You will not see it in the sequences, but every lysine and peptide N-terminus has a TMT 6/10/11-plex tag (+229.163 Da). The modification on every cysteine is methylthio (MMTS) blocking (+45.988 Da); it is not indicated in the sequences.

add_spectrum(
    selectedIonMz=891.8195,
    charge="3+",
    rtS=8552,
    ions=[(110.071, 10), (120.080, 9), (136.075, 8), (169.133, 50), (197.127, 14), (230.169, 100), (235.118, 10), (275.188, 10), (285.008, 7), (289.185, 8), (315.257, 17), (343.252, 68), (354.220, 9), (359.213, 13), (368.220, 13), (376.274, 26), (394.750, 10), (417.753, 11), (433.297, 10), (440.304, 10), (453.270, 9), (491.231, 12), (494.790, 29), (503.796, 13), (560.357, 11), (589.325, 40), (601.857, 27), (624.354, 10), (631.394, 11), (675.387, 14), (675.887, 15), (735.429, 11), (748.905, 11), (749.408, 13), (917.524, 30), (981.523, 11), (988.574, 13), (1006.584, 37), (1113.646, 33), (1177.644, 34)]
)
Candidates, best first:
1. LPHGTVATPVFM(ox)PVGTQATM(ox)K, confident, 99%
Molecular formula: C114[13C]8H199N27[15N]2O33S2; Observed mass: 2672.437 Da
Peak identities:
230.169: tag ion
343.252: b1
169.133: internal-PV-CO
589.325: y9^2
1006.584: b8
1177.644: y9
1113.646: y9-CH4SO
917.524: y7-CH4SO
494.790: b8-H2O^2
601.857: b10^2
376.274: y1
315.257: a1
675.887: b11^2+i
197.127: internal-PV
675.387: b11^2
503.796: b8^2
988.574: b8-H2O
749.408: b12^2+i
359.213: b5-H2O^2
368.220: b5^2
491.231: internal-PVFM(ox)
417.753: b6^2
560.357: y3-CH4SO
631.394: y4-CH4SO
735.429: b5
981.523: y7
748.905: b12^2
235.118: internal-PH
110.071: H immonium
440.304: b2
624.354: y3
453.270: b7^2
120.080: F immonium
289.185: b3^2

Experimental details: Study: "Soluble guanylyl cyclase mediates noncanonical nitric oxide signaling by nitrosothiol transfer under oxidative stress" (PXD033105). The study covers Mus musculus and Rattus norvegicus. Protein digestion was performed with trypsin. Data were collected on Q Exactive HF.